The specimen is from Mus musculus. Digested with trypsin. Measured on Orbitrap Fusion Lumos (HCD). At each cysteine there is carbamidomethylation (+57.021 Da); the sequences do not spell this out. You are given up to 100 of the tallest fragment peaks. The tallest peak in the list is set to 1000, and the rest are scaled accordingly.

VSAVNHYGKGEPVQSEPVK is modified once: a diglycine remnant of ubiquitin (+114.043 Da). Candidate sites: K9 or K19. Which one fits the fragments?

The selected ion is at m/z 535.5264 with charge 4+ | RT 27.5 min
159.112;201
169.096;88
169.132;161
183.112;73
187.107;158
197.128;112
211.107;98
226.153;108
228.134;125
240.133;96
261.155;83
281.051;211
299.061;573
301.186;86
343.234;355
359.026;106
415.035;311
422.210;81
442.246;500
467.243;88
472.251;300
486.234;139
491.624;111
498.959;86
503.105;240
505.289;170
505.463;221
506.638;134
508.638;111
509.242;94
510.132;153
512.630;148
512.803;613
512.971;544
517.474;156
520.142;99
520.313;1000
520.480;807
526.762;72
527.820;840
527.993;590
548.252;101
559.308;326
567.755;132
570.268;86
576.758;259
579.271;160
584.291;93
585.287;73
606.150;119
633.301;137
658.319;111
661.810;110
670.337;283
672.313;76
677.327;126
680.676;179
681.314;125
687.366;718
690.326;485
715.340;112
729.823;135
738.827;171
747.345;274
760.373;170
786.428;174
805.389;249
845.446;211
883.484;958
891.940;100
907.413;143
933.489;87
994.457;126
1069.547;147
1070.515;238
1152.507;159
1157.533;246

y8 2+ at 442.246, y6 at 687.366 and y8 at 883.484: consistent with K9, not with K19. Localized to K9: VSAVNHYGK(+114.04)GEPVQSEPVK.

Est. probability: 0.99
Peak labels:
343.234,y3
559.308,y5
687.366,y6
786.428,y7
883.484,y8
442.246,y8 2+
1069.547,y10
891.940,y15 2+
680.676,y18 3+
187.107,b2
677.327,b12 2+
670.337,y6-NH3
169.096,b2-H2O
240.133,b3-H2O
526.762,b9-H2O 2+
159.112,a2
422.210,internal-AVNH